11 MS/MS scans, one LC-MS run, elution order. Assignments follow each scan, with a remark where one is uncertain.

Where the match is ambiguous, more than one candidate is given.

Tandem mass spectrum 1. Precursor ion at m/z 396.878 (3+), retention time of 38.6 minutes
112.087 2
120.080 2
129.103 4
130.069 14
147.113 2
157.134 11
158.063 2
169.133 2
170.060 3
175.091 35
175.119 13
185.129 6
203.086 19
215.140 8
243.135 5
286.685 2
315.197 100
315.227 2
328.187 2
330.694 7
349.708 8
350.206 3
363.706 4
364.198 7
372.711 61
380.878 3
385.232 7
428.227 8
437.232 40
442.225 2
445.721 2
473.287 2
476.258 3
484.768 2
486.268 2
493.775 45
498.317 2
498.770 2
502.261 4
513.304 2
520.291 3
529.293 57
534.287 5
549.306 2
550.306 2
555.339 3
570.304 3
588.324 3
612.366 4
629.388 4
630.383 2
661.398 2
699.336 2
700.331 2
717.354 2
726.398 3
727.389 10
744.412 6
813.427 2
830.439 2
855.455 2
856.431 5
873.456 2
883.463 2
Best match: MALEN(deam)GGLARR - almost certain
Order taken from the database: G7-R10
What each peak is: {"112.087": "imm R-NH3", "157.134": "int. AL-CO", "175.091": "a2", "175.119": "y1", "185.129": "int. AL", "203.086": "b2", "215.140": "int. LE-CO", "243.135": "int. LE", "286.685": "y5++", "315.197": "y6++", "364.198": "y7-NH3++", "372.711": "y7++", "385.232": "y3-NH3", "428.227": "y8-H2O++", "437.232": "y8++", "484.768": "y9-H2O++", "493.775": "y9++", "498.317": "y4-NH3", "520.291": "y10-H2O++", "529.293": "y10++", "555.339": "y5-NH3", "612.366": "y6-NH3", "629.388": "y6", "727.389": "y7-NH3", "744.412": "y7", "856.431": "y8-NH3", "873.456": "y8"}

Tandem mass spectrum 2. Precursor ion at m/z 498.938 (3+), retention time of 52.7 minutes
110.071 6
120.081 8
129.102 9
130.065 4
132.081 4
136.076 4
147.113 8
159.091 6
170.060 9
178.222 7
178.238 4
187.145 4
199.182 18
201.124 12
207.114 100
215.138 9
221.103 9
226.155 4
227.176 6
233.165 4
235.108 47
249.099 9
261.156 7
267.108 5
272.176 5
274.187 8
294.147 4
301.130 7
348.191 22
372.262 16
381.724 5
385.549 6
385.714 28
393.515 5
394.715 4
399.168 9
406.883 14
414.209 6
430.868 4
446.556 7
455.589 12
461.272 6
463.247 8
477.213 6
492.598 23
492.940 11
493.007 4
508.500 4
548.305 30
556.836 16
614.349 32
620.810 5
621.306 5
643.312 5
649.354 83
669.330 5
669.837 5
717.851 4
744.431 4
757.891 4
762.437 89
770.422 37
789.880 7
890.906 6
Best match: EHDLVLPMREVR at M+1 - less likely
What each peak is: {"110.071": "imm H", "249.099": "b2-H2O", "267.108": "b2", "274.187": "y2", "455.589": "y11+++", "477.213": "b4-H2O", "492.598": "precursor-H2O+++", "556.836": "y9++", "614.349": "y10++"}

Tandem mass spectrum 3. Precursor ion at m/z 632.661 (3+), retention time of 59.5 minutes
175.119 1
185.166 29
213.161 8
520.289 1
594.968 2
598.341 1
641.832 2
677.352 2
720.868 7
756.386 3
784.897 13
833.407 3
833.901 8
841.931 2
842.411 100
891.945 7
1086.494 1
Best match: LVN(deam)GASANEGRVEIFYR - almost certain
Order taken from the database: N8-E9, G10-E13, I14-Y16
What each peak is: {"175.119": "y1", "185.166": "a2", "213.161": "b2", "520.289": "y8++", "594.968": "y16+++", "598.341": "y4", "641.832": "y10++", "677.352": "y11++", "720.868": "y12++", "756.386": "y13++", "784.897": "y14++", "833.407": "y15-H2O++", "833.901": "y15-NH3++", "842.411": "y15++", "891.945": "y16++"}

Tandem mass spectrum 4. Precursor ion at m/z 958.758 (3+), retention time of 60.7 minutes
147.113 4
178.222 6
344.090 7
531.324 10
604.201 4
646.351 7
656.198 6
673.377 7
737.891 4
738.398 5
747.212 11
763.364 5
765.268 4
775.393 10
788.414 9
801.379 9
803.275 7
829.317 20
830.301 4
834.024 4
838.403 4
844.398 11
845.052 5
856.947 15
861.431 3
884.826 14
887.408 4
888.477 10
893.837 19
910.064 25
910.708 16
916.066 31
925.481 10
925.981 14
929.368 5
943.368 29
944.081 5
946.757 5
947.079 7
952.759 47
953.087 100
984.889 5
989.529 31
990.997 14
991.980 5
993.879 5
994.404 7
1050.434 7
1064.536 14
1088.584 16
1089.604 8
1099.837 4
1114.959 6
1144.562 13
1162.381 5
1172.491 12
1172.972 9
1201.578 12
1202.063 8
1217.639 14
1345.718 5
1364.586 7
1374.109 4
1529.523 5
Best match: C(pyrocam)AEENC(cam)FMHHTEKEVTLEDRLDK - more likely than not
What each peak is: {"147.113": "y1", "344.090": "b3", "531.324": "y4", "646.351": "y5", "673.377": "y11++", "737.891": "y12++", "738.398": "y12++ M+1", "747.212": "b6", "765.268": "b12++", "775.393": "y6", "788.414": "y13++", "829.317": "b13++", "844.398": "y20+++", "856.947": "y14++", "884.826": "b14-H2O++", "887.408": "y21+++", "888.477": "y7", "893.837": "b14++", "925.481": "y15++", "925.981": "y15++ M+1", "943.368": "b15++", "952.759": "precursor-H2O+++", "953.087": "precursor-NH3+++", "984.889": "b16-H2O++", "989.529": "y8", "990.997": "y16++", "993.879": "b16++", "1050.434": "b17++", "1064.536": "y17++", "1088.584": "y9", "1114.959": "b18++", "1144.562": "y18++", "1162.381": "b9", "1172.491": "b19++", "1201.578": "y19++", "1217.639": "y10", "1345.718": "y11", "1364.586": "b22++", "1529.523": "b12"}

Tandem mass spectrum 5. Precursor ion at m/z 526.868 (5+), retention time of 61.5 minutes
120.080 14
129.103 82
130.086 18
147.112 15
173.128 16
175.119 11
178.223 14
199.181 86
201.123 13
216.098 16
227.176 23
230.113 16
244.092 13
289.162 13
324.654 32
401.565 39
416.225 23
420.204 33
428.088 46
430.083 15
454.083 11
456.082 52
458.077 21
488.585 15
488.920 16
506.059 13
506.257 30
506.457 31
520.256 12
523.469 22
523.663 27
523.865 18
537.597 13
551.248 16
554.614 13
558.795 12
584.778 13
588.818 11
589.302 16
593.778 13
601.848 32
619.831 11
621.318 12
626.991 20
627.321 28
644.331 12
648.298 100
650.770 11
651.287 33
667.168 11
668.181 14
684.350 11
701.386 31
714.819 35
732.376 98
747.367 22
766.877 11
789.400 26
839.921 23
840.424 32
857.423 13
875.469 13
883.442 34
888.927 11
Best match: no confident match

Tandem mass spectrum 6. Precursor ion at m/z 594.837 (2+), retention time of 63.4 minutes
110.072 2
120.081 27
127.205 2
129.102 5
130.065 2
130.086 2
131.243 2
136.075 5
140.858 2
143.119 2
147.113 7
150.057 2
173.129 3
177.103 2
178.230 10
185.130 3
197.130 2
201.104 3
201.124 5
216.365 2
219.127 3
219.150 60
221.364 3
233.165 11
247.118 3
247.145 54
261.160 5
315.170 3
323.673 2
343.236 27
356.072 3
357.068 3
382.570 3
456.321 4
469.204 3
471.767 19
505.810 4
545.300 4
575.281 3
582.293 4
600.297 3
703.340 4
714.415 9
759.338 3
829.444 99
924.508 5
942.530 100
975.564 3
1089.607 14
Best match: VFLN(deam)GNSLPVK - almost certain
Order taken from the database: G5-S7, P9-V10
What each peak is: {"120.081": "imm F", "129.102": "y1-H2O", "130.086": "y1-NH3", "147.113": "y1", "173.129": "int. SL-CO", "197.130": "int. PV", "201.124": "int. SL", "219.150": "a2", "233.165": "int. FL-CO", "247.145": "b2", "261.160": "int. FL", "315.170": "int. NSL", "343.236": "y3", "456.321": "y4", "471.767": "y9++", "545.300": "y10++", "714.415": "y7", "829.444": "y8", "924.508": "y9-H2O", "942.530": "y9", "1089.607": "y10"}

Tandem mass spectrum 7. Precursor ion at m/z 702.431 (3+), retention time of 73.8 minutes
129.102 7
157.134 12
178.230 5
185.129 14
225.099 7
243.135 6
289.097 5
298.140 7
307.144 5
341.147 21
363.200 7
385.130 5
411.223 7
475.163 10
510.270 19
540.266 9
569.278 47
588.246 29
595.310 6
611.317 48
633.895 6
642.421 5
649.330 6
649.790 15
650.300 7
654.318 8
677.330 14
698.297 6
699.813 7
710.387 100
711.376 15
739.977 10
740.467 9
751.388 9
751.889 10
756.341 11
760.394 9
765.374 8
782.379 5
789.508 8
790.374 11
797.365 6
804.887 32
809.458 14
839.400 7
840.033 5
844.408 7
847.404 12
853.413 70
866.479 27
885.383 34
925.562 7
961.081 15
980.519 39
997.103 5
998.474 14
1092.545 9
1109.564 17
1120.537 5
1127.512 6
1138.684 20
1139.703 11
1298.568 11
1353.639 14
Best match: LAAGNTVVIKPAQVTPLTALK - highly likely
Order taken from the database: L1-A2, G4-N5, V8-I9, P11-T15, P16-K21
What each peak is: {"129.102": "y1-H2O", "157.134": "a2", "185.129": "b2", "510.270": "b6-H2O", "633.895": "y12++", "642.421": "y6", "739.977": "y14++", "789.508": "y15++", "840.033": "y16++", "925.562": "y18++", "961.081": "y19++", "1138.684": "y11"}

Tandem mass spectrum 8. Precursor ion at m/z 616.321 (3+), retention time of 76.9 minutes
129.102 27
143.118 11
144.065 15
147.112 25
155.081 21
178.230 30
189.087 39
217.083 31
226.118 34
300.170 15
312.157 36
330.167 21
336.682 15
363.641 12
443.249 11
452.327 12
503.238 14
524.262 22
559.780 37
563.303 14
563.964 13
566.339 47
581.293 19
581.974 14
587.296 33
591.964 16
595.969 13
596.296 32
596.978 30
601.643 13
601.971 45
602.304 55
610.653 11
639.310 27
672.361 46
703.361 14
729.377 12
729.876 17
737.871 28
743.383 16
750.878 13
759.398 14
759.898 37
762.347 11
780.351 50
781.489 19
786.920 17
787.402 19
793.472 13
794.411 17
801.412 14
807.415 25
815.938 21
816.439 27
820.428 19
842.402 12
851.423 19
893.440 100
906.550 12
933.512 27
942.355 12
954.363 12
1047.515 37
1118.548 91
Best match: DTIIKPLLVEPEGLEK + an iron(III) ion in place of three protons (+52.911 Da) (site open) - about even
What each peak is: {"129.102": "y1-H2O", "147.112": "y1", "189.087": "a2", "217.083": "b2", "312.157": "b3-H2O", "330.167": "b3", "336.682": "y6++", "443.249": "b4", "452.327": "int. IIKP", "610.653": "precursor-NH3+++", "672.361": "y6", "750.878": "y13-NH3++", "759.398": "y13++", "781.489": "b7", "807.415": "y14-NH3++", "815.938": "y14++", "816.439": "y14++ M+1", "842.402": "b15-NH3++"}

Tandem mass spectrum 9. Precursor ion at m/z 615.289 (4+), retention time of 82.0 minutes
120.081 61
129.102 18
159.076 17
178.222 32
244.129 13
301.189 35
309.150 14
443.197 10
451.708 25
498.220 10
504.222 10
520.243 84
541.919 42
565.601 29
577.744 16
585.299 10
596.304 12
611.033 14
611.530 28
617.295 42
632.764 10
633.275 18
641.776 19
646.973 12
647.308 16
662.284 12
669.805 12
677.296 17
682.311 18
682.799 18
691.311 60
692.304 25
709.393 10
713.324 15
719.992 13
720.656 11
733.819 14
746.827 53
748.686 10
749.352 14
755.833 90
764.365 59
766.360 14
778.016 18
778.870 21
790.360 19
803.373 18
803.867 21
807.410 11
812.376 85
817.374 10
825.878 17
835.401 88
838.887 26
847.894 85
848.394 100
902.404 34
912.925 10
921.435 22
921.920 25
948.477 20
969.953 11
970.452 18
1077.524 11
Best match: no reliable match

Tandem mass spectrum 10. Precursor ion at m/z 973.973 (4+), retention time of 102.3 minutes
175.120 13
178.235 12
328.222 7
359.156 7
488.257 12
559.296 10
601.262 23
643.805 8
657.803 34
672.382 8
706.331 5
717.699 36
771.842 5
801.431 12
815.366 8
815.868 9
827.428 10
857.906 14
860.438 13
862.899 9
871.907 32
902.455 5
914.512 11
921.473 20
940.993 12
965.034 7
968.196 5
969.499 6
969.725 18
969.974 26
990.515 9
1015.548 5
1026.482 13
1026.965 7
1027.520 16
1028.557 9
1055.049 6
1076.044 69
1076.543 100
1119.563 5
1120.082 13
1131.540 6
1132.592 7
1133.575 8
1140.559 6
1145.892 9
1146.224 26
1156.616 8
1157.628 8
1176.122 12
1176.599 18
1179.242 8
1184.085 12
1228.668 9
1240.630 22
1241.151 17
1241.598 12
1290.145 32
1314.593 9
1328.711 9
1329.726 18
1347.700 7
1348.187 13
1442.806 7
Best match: GTEAVGSTFLEAIPMSLPPDVEFNRPFLC(cam)ILYDR and a calcium ion in place of two protons (+37.947 Da), position not fixed by the fragments - about even
What each peak is: {"175.120": "y1", "359.156": "b4", "717.699": "y17+++", "860.438": "y21+++", "921.473": "y14++", "969.725": "precursor-NH3++++", "969.974": "y15-H2O++", "1027.520": "y16++", "1076.044": "y17++", "1076.543": "y17++ M+1", "1132.592": "y18++", "1145.892": "y29+++", "1146.224": "y29+++ M+1", "1290.145": "y21++", "1314.593": "b13"}

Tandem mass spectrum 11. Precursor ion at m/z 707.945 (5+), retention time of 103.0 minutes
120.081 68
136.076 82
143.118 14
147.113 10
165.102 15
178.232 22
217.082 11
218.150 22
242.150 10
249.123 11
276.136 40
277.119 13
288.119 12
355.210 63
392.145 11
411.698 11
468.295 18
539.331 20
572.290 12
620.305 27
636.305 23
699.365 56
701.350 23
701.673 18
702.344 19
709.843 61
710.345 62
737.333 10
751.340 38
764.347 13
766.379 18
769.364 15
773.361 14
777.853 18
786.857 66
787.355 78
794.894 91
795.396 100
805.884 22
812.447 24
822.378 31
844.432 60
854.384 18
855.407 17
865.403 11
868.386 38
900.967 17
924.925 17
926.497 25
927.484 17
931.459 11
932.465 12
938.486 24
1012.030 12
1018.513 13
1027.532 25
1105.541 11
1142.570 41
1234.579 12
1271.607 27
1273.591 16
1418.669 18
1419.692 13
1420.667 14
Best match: PMTLGYWDIRGLAHAIRLLLEYTGSSYEEK with an iron(III) ion in place of three protons (+52.911 Da) (unlocalised) - less likely
What each peak is: {"136.076": "imm Y", "147.113": "y1", "709.843": "y12++", "710.345": "y12++ M+1", "766.379": "y13++", "844.432": "y14++", "868.386": "b15++", "900.967": "y15++", "924.925": "b16++", "927.484": "y16-H2O++", "1418.669": "y12"}

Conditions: The sample analysed here came from Mus musculus. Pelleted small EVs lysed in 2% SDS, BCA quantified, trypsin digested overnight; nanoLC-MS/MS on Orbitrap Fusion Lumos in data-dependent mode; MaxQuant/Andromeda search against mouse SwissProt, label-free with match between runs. Sample details: strain: MIN6; material: small extracellular vesicles from beta cells; treatment: pro-inflammatory cytokines. The proteins were cleaved with trypsin. MS/MS on Orbitrap Fusion Lumos, fragmentation by HCD.